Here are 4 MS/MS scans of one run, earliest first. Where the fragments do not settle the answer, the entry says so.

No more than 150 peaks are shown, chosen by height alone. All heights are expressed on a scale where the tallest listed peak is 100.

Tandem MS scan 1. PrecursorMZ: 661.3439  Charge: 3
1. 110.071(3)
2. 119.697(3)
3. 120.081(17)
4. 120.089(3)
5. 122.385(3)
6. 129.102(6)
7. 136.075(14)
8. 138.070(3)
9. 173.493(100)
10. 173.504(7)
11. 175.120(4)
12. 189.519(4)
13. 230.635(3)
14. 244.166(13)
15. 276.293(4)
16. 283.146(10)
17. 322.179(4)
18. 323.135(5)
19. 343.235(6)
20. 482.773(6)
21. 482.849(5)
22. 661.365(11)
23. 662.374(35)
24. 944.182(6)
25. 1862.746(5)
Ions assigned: -
Proposed peptides: not identified

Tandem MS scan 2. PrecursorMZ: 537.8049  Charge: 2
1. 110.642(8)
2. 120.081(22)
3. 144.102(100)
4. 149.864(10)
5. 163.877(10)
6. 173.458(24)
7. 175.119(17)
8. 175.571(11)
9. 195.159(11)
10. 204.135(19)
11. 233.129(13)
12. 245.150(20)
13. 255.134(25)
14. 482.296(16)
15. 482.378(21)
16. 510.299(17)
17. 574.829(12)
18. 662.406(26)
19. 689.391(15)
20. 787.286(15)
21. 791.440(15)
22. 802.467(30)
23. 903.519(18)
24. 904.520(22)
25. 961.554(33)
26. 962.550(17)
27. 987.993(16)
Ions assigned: -
Proposed peptides: no confident match

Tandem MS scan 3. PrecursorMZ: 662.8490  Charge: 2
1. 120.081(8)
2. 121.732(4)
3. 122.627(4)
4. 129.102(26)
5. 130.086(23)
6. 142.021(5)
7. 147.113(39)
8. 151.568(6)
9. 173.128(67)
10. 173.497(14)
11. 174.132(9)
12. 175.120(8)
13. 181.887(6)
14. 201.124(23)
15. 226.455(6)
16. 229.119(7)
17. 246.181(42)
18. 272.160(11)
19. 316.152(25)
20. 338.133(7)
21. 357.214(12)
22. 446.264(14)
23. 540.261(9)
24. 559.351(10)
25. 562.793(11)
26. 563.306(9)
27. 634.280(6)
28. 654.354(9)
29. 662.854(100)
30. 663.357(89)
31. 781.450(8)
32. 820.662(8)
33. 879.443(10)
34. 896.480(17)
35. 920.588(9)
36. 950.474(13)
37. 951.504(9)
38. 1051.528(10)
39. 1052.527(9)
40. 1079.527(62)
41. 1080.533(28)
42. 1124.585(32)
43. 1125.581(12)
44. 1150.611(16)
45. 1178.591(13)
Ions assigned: 147.113 = y1 +K; 246.181 = y2 +V; 446.264 = y4 +AE; 879.443 = b7; 950.474 = b8 +A; 1079.527 = b9 +E; 540.261 = b9++; 1178.591 = b10 +V; 129.102 = y1-H2O; 130.086 = y1-NH3; 357.214 = y3-H2O; 1051.528 = a9; 662.854 = p++; 663.357 = p++ isotope; 1052.527 = a9 isotope; 1080.533 = b9 isotope
Proposed peptides:
1. LLHAEEWAEVK [60%]

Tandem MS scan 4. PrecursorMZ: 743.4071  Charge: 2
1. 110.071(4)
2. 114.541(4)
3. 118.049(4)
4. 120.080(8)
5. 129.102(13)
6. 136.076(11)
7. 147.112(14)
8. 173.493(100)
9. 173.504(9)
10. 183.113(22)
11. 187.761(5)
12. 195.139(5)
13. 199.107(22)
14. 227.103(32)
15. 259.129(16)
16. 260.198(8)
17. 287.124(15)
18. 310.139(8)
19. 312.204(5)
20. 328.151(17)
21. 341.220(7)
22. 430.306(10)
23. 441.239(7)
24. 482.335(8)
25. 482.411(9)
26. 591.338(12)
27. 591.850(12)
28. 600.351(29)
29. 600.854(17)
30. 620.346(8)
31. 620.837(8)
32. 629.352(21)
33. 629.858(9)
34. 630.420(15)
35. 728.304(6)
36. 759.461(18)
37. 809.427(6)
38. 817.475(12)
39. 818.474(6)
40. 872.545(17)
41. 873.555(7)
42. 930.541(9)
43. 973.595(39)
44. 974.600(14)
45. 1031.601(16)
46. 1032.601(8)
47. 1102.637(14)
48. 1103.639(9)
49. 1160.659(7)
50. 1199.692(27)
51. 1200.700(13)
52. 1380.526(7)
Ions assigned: 147.112 = y1 +K; 591.338 = y6; 227.103 = b2 +EP; 328.151 = b3 +T; 441.239 = b4 +L; 129.102 = y1-H2O; 310.139 = b3-H2O; 199.107 = a2; 110.071 = Imm-H; 120.080 = Imm-F
Proposed peptides:
1. EPTLLGFHTASGKK [70%]

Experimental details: In terms of species, the sample is from Homo sapiens. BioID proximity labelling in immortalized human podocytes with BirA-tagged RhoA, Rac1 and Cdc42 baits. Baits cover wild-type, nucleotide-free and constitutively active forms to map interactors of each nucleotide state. Sample details: material: immortalized podocytes, streptavidin pulldown. The peptides result from digestion with trypsin. Data were collected on Orbitrap Fusion.